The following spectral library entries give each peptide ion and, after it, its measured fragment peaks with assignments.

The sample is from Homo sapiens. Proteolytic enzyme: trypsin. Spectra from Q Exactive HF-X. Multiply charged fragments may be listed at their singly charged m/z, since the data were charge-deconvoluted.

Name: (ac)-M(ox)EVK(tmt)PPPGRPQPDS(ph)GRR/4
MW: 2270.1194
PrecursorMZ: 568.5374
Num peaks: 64
100.112 7
102.055 5 Imm-E
110.072 13
112.087 6 Imm-R-NH3
148.043 4
155.126 4
156.124 5
158.137 5
162.059 7 a1+
175.119 48 y1+
183.113 8
190.054 74 b1+
227.103 4
230.171 100 tag ion
255.098 14 b2-CH4SO+
313.245 8
319.097 11 b2+
326.172 7
330.271 8
386.261 23
440.237 5
457.264 10 y4-H3PO4+
457.335 6
485.330 8
558.383 4
586.377 23 int EVK(tmt)
689.406 7
690.868 5
711.426 14 b4-CH4SO+
878.594 4
882.549 7
942.482 9
1037.587 8
1145.584 5
1187.608 4
1204.631 12 y11-H3PO4+
1224.626 6
1242.638 11
1246.769 5
1259.664 5
1275.791 5
1284.663 9
1301.685 15 y12-H3PO4+
1338.703 10
1356.717 16
1381.716 14
1398.739 29 y13-H3PO4+
1547.013 5
1611.945 6
1703.166 7
1713.976 4
1737.977 5
1755.996 9 y14-H3PO4+
1896.183 5
1957.119 5
1966.086 4
1984.109 5 y16-H3PO4+
2049.298 34
2114.252 22
2117.259 9
2206.422 44
2253.359 5
2271.375 39
2272.177 13
Chance of being right: 0.99

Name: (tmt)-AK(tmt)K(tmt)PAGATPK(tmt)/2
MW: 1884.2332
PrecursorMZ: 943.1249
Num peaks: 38
155.126 1
156.123 1
158.136 1
173.150 1
230.170 19 tag ion
301.208 1 b1+
313.244 1
376.276 2 y1+
473.329 20 y2+
574.377 3 y3+
630.471 1 a2+
658.466 4 b2+
675.493 1
702.435 2 y5+
858.597 1
870.526 9 y7+
987.729 5 a3+
1015.724 12 b3+
1155.823 1 a5+
1183.821 2 b5+
1227.785 3 y8+
1240.837 3 b6+
1283.876 3 a7+
1311.872 6 b7+
1368.895 3
1384.925 5 a8+
1394.910 1 b8-H2O+
1412.920 10 b8+
1527.984 2
1585.041 3 y9+
1656.078 3
1684.093 2
1710.097 2
1727.116 2
1728.116 30
1841.217 6
1867.232 3
1885.244 100 precursor+
Chance of being right: 0.99